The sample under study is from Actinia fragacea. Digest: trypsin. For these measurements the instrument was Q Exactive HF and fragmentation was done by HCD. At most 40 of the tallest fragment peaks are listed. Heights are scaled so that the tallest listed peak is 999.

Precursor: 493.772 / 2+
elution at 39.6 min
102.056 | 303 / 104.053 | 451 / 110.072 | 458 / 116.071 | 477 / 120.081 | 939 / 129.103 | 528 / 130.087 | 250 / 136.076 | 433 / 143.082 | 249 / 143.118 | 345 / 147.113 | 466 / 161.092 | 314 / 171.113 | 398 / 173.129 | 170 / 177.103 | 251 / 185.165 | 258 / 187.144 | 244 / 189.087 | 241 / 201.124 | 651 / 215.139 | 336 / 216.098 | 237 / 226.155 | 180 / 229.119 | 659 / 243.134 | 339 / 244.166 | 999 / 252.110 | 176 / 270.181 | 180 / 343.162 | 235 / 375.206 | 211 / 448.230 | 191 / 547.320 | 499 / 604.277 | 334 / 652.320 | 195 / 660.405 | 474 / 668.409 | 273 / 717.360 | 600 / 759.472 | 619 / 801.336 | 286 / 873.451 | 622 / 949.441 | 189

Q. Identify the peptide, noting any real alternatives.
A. LGVLNDMPK (confidence 0.99)

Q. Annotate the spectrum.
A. imm. M (104.053), y1-H2O (129.103), y1-NH3 (130.087), a2 (143.118), y1 (147.113), b2 (171.113), y2-H2O (226.155), y2 (244.166), b3 (270.181), int LND (343.162), y3 (375.206), y5 (604.277), y6 (717.360), y8 (873.451)

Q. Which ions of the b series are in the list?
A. b2 and b3.

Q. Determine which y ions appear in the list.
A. y1, y2, y3, y5, y6 and y8.

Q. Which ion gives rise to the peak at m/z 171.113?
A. m/z 171.113 is labelled b2, which refers to the first 2 residues (LG), charge 1+.

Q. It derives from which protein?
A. NADH dehydrogenase [ubiquinone] 1 alpha subcomplex subunit 5-like (LOC116286644, A0A6P8H8H6, Actinia tenebrosa), residues 32 to 40.